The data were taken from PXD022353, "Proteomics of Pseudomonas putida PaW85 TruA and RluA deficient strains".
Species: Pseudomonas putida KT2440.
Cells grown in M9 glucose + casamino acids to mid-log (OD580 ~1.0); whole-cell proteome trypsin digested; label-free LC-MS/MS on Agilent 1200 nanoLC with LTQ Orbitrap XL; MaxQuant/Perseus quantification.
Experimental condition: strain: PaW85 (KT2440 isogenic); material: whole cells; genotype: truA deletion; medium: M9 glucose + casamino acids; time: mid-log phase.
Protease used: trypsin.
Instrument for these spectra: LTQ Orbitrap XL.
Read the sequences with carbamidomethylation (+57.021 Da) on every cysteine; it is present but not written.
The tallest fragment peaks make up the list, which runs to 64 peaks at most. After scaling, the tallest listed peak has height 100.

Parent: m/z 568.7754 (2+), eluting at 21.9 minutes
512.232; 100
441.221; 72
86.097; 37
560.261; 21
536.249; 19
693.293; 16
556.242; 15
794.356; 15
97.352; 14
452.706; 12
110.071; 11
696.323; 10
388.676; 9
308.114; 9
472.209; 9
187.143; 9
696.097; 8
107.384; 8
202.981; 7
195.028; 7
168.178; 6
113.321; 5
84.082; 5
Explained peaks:
* 441.221 = y(3) +HRE
* 556.242 = y(4) +D
* 693.293 = y(5) +H
* 794.356 = y(6) +T
* 512.232 = y(8)++ +TQ
* 696.323 = b(6)
* 388.676 = y(6)-H2O++
* 452.706 = y(7)-H2O++
* 187.143 = a(2)
* 560.261 = prec-NH3++
* 86.097 = Imm-L/I
* 110.071 = Imm-H
Best hit: ITQTHDHRE
Posterior probability: 0.99
Modifications: none | Backbone bonds with an ion: 5 of 8 | Protein: DNA replication and repair protein RecF (recF, Q88RW7) | Species: Pseudomonas putida | Observed mass: 1135.536 Da